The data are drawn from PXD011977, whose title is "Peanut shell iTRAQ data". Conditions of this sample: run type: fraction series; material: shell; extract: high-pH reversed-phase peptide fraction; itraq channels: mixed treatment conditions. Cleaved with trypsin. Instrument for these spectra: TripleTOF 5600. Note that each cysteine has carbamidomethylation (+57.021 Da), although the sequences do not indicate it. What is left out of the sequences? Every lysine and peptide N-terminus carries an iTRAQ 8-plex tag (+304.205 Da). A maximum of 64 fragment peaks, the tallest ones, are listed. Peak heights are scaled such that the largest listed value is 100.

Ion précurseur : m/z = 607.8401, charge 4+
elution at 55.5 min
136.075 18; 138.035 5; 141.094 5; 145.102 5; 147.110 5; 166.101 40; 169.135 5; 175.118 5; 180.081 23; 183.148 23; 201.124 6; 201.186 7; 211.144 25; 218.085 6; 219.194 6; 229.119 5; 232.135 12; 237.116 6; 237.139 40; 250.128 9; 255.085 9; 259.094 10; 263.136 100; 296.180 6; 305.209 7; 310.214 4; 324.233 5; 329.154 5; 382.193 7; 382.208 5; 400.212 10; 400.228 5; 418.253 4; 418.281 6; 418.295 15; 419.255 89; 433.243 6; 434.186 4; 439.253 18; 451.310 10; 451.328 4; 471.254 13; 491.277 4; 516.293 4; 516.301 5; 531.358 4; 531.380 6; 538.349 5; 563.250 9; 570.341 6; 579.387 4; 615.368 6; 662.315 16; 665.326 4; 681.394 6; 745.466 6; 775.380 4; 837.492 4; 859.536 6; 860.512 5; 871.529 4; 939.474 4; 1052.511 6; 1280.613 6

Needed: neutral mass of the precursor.
Mass (neutral) 2427.331 Da, computed as (m/z − 1.00728) × 4.

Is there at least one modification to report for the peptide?
None.

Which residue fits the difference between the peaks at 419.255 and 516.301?
Observed difference: 97.046. Matching residue: proline (P). Residue mass: 97.053.

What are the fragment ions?
imm. Y = 136.075; y1 = 175.118; internal-VPI = 310.214; y3-H2O = 329.154; b1 = 419.255; internal-PLID = 439.253; b2 = 516.301; y5 = 563.250; b3 = 615.368; y6 = 662.315; y7 = 775.380; y9 = 1052.511; y11 = 1280.613

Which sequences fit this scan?
  NPVPIPLIDINYLVESDGR - firm

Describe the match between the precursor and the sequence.
From the calculated m/z, 607.8402, an error of -0.1 ppm follows.